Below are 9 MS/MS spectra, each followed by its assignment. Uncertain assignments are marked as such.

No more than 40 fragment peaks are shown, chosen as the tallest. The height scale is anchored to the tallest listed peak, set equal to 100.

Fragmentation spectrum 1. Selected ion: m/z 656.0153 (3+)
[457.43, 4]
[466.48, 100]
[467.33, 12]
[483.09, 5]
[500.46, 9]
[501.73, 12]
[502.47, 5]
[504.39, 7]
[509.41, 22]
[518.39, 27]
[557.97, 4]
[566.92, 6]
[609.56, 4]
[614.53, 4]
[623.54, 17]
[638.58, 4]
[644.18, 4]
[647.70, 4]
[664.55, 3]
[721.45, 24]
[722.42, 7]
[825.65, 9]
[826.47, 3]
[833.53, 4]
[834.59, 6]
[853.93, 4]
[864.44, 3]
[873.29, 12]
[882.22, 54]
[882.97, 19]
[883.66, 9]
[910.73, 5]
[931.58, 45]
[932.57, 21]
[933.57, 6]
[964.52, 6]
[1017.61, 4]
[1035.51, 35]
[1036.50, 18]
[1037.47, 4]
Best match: TTGGFKN[+0.9840]GSLAPLGSM[+15.9949]LIGK (confidence 85%); alternatively none of these (confidence 15%)
Mass error: -0.0 ppm | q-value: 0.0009 | Observed mass: 1965.024 Da
Fragment annotation: 664.55 -> y6, 721.45 -> y7, 834.59 -> y8, 931.58 -> y9, 466.48 -> y9^2+, 853.93 -> y17^2+, 882.97 -> y18^2+, 964.52 -> b10, 1035.51 -> b11, 518.39 -> b11^2+, 566.92 -> b12^2+, 623.54 -> b13^2+, 882.22 -> b18^2+, 910.73 -> b19^2+, 1017.61 -> b11-18, 509.41 -> b11-18^2+, 501.73 -> y10^2+ or y15^3+, 825.65 -> y16^2+ or b17^2+, 722.42 -> y7 M+1, 932.57 -> y9 M+1, 1036.50 -> b11 M+1

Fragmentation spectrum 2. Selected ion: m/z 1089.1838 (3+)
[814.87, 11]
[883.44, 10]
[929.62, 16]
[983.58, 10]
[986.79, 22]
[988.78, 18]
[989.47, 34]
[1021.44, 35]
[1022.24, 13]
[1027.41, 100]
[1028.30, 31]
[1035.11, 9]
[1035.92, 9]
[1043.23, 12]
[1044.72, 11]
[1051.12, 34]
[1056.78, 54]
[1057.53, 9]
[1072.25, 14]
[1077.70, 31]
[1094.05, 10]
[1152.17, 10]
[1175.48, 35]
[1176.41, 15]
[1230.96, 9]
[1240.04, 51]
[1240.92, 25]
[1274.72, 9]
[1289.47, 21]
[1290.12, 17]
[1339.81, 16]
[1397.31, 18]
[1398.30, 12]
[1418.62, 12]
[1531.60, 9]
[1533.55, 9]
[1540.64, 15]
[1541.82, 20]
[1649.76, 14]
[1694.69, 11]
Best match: VSNGDNTVEYTIDNDKFN[+0.9840]IDKDTGVVTYK (confidence 65%); alternatively VSNGDNTVEYTIDN[+0.9840]DKFNIDKDTGVVTYK (confidence 20%); alternatively none of these (confidence 15%)
Observed mass: 3264.530 Da
Fragment annotation (best match): 814.87 -> y14^2+, 929.62 -> y16^2+, 1094.05 -> y19^2+, 1175.48 -> y20^2+, 1240.04 -> y21^2+, 1289.47 -> y22^2+, 1397.31 -> y24^2+, 989.47 -> y26^3+, 1540.64 -> y27^2+, 1027.41 -> y27^3+, 883.44 -> b16^2+

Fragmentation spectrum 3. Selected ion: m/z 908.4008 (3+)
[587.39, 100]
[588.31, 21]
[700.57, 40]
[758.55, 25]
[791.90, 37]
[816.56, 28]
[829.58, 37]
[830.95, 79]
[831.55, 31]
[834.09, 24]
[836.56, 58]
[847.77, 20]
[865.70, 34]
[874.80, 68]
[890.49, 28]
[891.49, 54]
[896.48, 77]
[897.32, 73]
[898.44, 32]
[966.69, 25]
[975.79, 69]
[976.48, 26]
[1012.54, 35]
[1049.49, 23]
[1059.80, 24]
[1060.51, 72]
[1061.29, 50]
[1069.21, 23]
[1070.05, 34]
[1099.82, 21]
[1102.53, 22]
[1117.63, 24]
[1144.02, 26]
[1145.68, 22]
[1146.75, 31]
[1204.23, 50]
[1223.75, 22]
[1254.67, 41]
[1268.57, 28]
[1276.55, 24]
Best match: TDTNGN[+0.9840]GISDSKESGNSDNELPAGTNK (confidence 45%); alternatively TDTN[+0.9840]GNGISDSKESGNSDNELPAGTNK (confidence 40%); alternatively none of these (confidence 15%)
Observed mass: 2722.181 Da
Fragment annotation (best match): 587.39 -> y6, 700.57 -> y7, 829.58 -> y8, 1145.68 -> y11, 830.95 -> y16^2+, 874.80 -> y17^2+, 975.79 -> y19^2+, 1060.51 -> y21^2+, 1146.75 -> y23^2+, 836.56 -> y25^3+, 976.48 -> b10, 1012.54 -> b20^2+, 1069.21 -> b21^2+, 1117.63 -> b22^2+, 966.69 -> y19-18^2+, 1144.02 -> b23-18^2+, 588.31 -> y6 M+1

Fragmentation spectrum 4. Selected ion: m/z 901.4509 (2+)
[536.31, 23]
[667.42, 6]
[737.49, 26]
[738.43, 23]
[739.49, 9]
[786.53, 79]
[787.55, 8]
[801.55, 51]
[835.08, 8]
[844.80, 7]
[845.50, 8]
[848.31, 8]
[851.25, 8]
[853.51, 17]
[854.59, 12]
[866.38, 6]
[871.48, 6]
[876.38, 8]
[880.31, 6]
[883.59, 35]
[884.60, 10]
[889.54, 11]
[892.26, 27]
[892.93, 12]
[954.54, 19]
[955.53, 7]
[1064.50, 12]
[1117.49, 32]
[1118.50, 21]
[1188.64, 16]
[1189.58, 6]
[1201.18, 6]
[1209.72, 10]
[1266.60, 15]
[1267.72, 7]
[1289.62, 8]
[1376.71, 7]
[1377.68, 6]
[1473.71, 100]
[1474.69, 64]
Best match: ISKPSTAYTN[+0.9840]SDFTIR (confidence 99%)
Mass error: -1.2 ppm | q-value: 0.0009 | Observed mass: 1800.887 Da
Fragment annotation: 536.31 -> y4, 738.43 -> y6, 853.51 -> y7, 954.54 -> y8, 1117.49 -> y9, 1188.64 -> y10, 1289.62 -> y11, 1376.71 -> y12, 1473.71 -> y13, 737.49 -> y13^2+, 801.55 -> y14^2+, 844.80 -> y15^2+, 1064.50 -> b10, 1266.60 -> b12, 667.42 -> b7-18, 892.26 -> p-18^2+, 739.49 -> y6 M+1, 854.59 -> y7 M+1, 955.53 -> y8 M+1, 1118.50 -> y9 M+1, 1189.58 -> y10 M+1, 1267.72 -> b12 M+1, 1377.68 -> y12 M+1, 1474.69 -> y13 M+1

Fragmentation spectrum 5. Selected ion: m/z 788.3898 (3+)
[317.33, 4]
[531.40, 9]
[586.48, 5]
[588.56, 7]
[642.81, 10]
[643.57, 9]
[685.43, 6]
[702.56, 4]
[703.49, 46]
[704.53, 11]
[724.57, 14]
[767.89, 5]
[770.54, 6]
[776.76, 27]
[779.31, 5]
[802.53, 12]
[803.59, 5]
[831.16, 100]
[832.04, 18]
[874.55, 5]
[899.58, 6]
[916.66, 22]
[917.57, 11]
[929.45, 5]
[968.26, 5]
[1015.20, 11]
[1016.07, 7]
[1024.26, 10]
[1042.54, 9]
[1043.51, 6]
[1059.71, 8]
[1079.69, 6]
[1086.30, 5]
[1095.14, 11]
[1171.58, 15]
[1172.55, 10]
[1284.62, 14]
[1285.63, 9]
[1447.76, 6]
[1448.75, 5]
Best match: IGVEDNDWIELYNVN[+0.9840]GTIAAR (confidence 98%)
Mass error: +1.5 ppm | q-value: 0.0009 | Observed mass: 2362.148 Da
Fragment annotation: 317.33 -> y3, 531.40 -> y5, 703.49 -> y7, 802.53 -> y8, 1079.69 -> y10, 929.45 -> b8, 1042.54 -> b9, 1171.58 -> b10, 586.48 -> b10^2+, 1284.62 -> b11, 642.81 -> b11^2+, 1447.76 -> b12, 724.57 -> b12^2+, 831.16 -> b14^2+, 1024.26 -> b18^2+, 1059.71 -> b19^2+, 1095.14 -> b20^2+, 685.43 -> y7-18, 899.58 -> y9-17, 1015.20 -> b18-18^2+, 1086.30 -> b20-18^2+, 916.66 -> y9 or y16-18^2+, 704.53 -> y7 M+1, 803.59 -> y8 M+1, 1043.51 -> b9 M+1, 1172.55 -> b10 M+1, 1285.63 -> b11 M+1, 1448.75 -> b12 M+1

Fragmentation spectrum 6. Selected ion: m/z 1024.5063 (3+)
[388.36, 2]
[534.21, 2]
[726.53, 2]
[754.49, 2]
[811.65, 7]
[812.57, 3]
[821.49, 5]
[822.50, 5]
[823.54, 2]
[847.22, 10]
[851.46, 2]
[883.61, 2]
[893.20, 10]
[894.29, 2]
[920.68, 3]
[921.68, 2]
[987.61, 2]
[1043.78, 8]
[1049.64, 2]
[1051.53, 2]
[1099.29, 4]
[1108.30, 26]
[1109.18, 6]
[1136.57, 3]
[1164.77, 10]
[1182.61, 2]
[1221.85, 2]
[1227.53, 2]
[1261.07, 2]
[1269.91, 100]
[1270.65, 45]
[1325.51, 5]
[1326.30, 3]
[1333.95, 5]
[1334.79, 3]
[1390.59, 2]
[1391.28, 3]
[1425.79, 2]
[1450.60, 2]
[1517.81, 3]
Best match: EYLQPLIEGEDYPPYKN[+0.9840]GLPDYVVMK (confidence 85%); alternatively none of these (confidence 15%)
Mass error: +2.8 ppm | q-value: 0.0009 | Observed mass: 3070.497 Da
Fragment annotation: 754.49 -> y6, 851.46 -> y7, 1136.57 -> y10, 811.65 -> y14^2+, 893.20 -> y15^2+, 1043.78 -> y18^2+, 1108.30 -> y19^2+, 1164.77 -> y20^2+, 1269.91 -> y22^2+, 847.22 -> y22^3+, 1333.95 -> y23^2+, 1390.59 -> y24^2+, 534.21 -> b4, 1450.60 -> b12, 1270.65 -> b11-17

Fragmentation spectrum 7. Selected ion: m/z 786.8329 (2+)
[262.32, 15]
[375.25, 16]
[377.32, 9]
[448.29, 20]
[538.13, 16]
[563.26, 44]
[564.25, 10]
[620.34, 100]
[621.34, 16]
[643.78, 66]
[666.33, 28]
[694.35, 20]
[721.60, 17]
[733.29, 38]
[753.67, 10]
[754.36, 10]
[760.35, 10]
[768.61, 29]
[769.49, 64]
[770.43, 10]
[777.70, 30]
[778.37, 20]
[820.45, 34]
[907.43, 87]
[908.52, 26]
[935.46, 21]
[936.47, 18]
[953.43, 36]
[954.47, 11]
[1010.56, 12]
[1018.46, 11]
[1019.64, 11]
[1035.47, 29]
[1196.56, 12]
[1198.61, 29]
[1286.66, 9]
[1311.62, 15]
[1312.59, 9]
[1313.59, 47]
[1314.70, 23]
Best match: MQDYQSSLGN[+0.9840]ADSR (confidence 98%)
Mass error: -0.6 ppm | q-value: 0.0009 | Observed mass: 1571.651 Da
Fragment annotation: 262.32 -> y2, 377.32 -> y3, 448.29 -> y4, 563.26 -> y5, 620.34 -> y6, 733.29 -> y7, 820.45 -> y8, 907.43 -> y9, 1035.47 -> y10, 1198.61 -> y11, 1313.59 -> y12, 721.60 -> y13^2+, 375.25 -> b3, 538.13 -> b4, 666.33 -> b5, 953.43 -> b8, 1010.56 -> b9, 1196.56 -> b11, 1311.62 -> b12, 1018.46 -> y10-17, 935.46 -> b8-18, 777.70 -> p-18^2+, 564.25 -> y5 M+1, 621.34 -> y6 M+1, 908.52 -> y9 M+1, 954.47 -> b8 M+1, 1312.59 -> b12 M+1, 1314.70 -> y12 M+1

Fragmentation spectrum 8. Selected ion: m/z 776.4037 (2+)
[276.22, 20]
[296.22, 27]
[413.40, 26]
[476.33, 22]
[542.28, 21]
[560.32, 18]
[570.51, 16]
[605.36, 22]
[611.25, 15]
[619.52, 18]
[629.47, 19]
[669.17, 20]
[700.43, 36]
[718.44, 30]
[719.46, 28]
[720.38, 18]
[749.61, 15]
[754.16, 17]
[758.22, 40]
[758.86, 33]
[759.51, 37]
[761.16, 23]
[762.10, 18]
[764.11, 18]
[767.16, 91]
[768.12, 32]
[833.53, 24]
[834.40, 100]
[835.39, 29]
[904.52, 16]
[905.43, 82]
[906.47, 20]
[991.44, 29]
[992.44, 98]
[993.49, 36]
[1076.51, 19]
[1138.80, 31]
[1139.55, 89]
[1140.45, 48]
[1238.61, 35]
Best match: ITVVFSAN[+0.9840]NETVTR (confidence 70%); alternatively ITVVFSANN[+0.9840]ETVTR (confidence 25%)
Observed mass: 1550.793 Da
Fragment annotation (best match): 276.22 -> y2, 476.33 -> y4, 605.36 -> y5, 834.40 -> y7, 905.43 -> y8, 992.44 -> y9, 1139.55 -> y10, 570.51 -> y10^2+, 1238.61 -> y11, 413.40 -> b4, 560.32 -> b5, 718.44 -> b7, 833.53 -> b8, 1076.51 -> b10, 296.22 -> b3-18, 542.28 -> b5-18, 629.47 -> b6-18, 700.43 -> b7-18, 767.16 -> p-18^2+, 835.39 -> y7 M+1, 906.47 -> y8 M+1, 993.49 -> y9 M+1, 1140.45 -> y10 M+1

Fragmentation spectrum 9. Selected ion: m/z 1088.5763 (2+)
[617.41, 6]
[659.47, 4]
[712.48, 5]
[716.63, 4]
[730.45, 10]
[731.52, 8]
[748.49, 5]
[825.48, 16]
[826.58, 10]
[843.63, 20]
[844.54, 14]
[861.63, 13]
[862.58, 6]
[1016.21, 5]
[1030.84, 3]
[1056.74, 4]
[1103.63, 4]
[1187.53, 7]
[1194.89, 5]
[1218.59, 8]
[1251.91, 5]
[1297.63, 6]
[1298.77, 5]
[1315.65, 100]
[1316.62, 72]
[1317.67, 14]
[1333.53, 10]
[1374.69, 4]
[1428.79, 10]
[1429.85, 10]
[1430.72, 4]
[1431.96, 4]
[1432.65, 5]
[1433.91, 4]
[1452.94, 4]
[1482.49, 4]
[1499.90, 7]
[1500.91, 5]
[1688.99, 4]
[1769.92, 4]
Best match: LTFTTLALPN[+0.9840]GLADSDGVEIK (confidence 90%)
Mass error: +3.2 ppm | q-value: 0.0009 | Observed mass: 2175.138 Da
Fragment annotation: 1103.63 -> y11, 1218.59 -> y12, 1315.65 -> y13, 1428.79 -> y14, 748.49 -> b7, 861.63 -> b8, 1688.99 -> b17, 659.47 -> b6-18, 843.63 -> b8-18, 1056.74 -> b10-17, 1769.92 -> b18-18, 730.45 -> b7-18 or y7-17, 844.54 -> b8-18 M+1, 1316.62 -> y13 M+1

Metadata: Species listed for the study: Bathymodiolus thermophilus and Bathymodiolus azoricus. Sample details: material: gill tissue. Protease: trypsin. The fragment scans are low resolution (about ±0.5 m/z).